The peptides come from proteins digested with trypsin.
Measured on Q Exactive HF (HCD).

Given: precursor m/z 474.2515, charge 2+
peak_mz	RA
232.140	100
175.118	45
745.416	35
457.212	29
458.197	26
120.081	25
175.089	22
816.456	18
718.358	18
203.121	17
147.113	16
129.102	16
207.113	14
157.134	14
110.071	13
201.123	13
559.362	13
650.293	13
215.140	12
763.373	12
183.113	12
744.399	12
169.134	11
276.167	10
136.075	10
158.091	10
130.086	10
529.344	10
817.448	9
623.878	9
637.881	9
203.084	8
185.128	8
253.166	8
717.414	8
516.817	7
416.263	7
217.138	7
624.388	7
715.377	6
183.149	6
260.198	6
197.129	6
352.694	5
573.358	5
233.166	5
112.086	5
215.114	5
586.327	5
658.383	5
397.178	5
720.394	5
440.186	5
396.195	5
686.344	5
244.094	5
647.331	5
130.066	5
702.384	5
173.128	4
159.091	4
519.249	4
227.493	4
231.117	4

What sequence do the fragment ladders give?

Charge 2+ and m/z 474.2515 put the neutral mass of the precursor at 946.488 Da.

Reading from the C-terminal end, the y series starts at water plus a proton (19.018):
y1 175.118: +156.100 = R
y3 416.263: +241.145 = a gap that could be L/I + Q
y4 529.344: +113.081 = L/I
y5 658.383: +129.039 = E
y6 745.416: +87.033 = S
y7 816.456: +71.040 = A
Last y ion to MH+: 131.04 = M

Reading, N- to C-terminus: MASEL{241.145}R (unresolved stretches are given as masses). L = Leu or Ile.

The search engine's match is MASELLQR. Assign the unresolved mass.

Gap 241.145 -> LQ (241.143)
Calculated mass 946.491 Da; observed 946.488 Da.

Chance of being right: 99%
Fragment assignments: {"imm R-NH3": 112.086, "y1-NH3": 158.091, "a2": 175.089, "y1": 175.118, "b2": 203.084, "y3": 416.263, "y4": 529.344, "y5": 658.383, "y6": 745.416, "y7": 816.456}